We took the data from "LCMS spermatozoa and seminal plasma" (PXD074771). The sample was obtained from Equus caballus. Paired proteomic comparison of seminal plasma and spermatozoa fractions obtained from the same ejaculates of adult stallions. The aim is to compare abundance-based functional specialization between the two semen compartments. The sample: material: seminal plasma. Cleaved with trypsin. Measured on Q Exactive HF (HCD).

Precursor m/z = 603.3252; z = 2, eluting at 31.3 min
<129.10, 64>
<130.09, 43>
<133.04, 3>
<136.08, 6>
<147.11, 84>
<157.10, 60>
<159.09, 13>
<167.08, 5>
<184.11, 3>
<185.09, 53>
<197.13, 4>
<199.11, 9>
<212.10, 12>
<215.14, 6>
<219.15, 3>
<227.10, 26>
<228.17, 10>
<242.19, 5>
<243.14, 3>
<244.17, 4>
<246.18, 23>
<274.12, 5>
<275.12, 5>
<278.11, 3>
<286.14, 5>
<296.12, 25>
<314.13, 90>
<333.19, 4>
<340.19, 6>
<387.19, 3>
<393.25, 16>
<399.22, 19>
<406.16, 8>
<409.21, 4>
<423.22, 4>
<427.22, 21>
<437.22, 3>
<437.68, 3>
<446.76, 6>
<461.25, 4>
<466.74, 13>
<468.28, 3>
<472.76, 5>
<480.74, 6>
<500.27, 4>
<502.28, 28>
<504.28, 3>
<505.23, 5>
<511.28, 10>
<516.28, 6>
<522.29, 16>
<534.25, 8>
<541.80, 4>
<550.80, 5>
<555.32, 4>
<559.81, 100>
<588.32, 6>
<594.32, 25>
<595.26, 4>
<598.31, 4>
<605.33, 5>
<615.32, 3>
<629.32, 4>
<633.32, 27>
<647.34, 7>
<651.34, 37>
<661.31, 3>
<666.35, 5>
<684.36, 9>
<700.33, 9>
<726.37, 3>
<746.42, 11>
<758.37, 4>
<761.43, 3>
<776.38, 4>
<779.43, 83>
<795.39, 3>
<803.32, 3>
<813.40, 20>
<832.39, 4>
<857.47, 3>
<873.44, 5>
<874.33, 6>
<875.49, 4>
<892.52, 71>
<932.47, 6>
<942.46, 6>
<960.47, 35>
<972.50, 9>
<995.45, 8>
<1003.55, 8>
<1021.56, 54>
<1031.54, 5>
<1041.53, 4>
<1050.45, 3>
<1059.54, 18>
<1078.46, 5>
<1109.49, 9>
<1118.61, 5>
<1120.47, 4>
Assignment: SPEIKEEFVK
Match probability: 0.70
Also possible: SPELKEEFVK - 0.30
These differ only by I and L, which have the same mass.
Precursor neutral mass: 1204.636 Da
Marked peaks (first sequence): 147.11 -> y(1) | 246.18 -> y(2) | 393.25 -> y(3) | 522.29 -> y(4) | 651.34 -> y(5) | 779.43 -> y(6) | 892.52 -> y(7) | 446.76 -> y(7)++ | 1021.56 -> y(8) | 511.28 -> y(8)++ | 1118.61 -> y(9) | 559.81 -> y(9)++ | 185.09 -> b(2) | 314.13 -> b(3) | 427.22 -> b(4) | 555.32 -> b(5) | 684.36 -> b(6) | 813.40 -> b(7) | 960.47 -> b(8) | 480.74 -> b(8)++ | 1059.54 -> b(9) | 129.10 -> y(1)-H2O | 130.09 -> y(1)-NH3 | 228.17 -> y(2)-H2O | 504.28 -> y(4)-H2O | 633.32 -> y(5)-H2O | 761.43 -> y(6)-H2O | 875.49 -> y(7)-NH3 | 1003.55 -> y(8)-H2O | 502.28 -> y(8)-H2O++ | 550.80 -> y(9)-H2O++ | 167.08 -> b(2)-H2O | 296.12 -> b(3)-H2O | 409.21 -> b(4)-H2O | 666.35 -> b(6)-H2O | 795.39 -> b(7)-H2O | 942.46 -> b(8)-H2O | 1041.53 -> b(9)-H2O | 157.10 -> a(2) | 286.14 -> a(3) | 399.22 -> a(4) | 932.47 -> a(8) | 1031.54 -> a(9) | 594.32 -> precursor-H2O++ | 199.11 -> internal-PE-CO | 215.14 -> internal-EI-CO | 227.10 -> internal-PE | 242.19 -> internal-IK | 243.14 -> internal-EI | 340.19 -> internal-PEI | 387.19 -> internal-KEE | 406.16 -> internal-EEF | 468.28 -> internal-PEIK | 500.27 -> internal-EIKE | 505.23 -> internal-EEFV | 534.25 -> internal-KEEF